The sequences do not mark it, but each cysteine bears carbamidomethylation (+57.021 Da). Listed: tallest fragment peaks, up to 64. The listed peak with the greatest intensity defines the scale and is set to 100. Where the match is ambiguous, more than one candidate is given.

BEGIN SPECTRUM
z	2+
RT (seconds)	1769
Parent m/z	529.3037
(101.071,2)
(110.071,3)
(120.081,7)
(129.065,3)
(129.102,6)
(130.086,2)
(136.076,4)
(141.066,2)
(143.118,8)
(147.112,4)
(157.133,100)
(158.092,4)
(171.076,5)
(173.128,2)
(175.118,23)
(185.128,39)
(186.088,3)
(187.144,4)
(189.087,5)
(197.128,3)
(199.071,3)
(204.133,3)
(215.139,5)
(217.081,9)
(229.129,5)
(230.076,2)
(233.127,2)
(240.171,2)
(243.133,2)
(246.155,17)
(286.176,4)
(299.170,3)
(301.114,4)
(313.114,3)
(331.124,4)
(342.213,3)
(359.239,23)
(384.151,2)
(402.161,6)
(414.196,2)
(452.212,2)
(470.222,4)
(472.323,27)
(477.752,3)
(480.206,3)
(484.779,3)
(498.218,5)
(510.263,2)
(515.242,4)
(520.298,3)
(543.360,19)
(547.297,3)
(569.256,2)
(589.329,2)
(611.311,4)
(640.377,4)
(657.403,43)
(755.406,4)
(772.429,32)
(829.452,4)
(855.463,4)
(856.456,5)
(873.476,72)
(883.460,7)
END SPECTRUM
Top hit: ALTDNALIAR, probability 99%
Mods: none; Calculated mass: 1056.5928 Da; Error: +0.1 ppm; Matched intensity: 84%; Bonds covered: 8 of 9; Protein: Large ribosomal subunit protein uL30 (RPL7, P18124); Position in protein: 168-177; Observed mass: 1056.593 Da; Order not fixed by the main ion series: A1-L2
Marked peaks:
- y1, 175.118
- y2, 246.155
- y3, 359.239
- y4, 472.323
- y5, 543.360
- y6, 657.403
- y7, 772.429
- y8, 873.476
- b2, 185.128
- b3, 286.176
- b5, 515.242
- y1-NH3, 158.092
- y2-NH3, 229.129
- y3-NH3, 342.213
- y6-NH3, 640.377
- y7-NH3, 755.406
- y8-H2O, 855.463
- y8-NH3, 856.456
- y9-H2O++, 484.779
- b5-NH3, 498.218
- b6-NH3, 569.256
- a2, 157.133
- precursor-H2O++, 520.298
- internal NA, 186.088
- internal LT-CO, 187.144
- internal TD-CO, 189.087
- internal LT-H2O, 197.128
- internal TD-H2O, 199.071
- internal LT, 215.139
- internal TD, 217.081
- internal DN, 230.076
- internal NAL, 299.170
- internal DNA, 301.114
- internal TDN-H2O, 313.114
- internal TDN, 331.124
- internal TDNA, 402.161
- internal DNAL, 414.196

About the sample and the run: Origin (species): Homo sapiens. MS2 fragmentation method: HCD.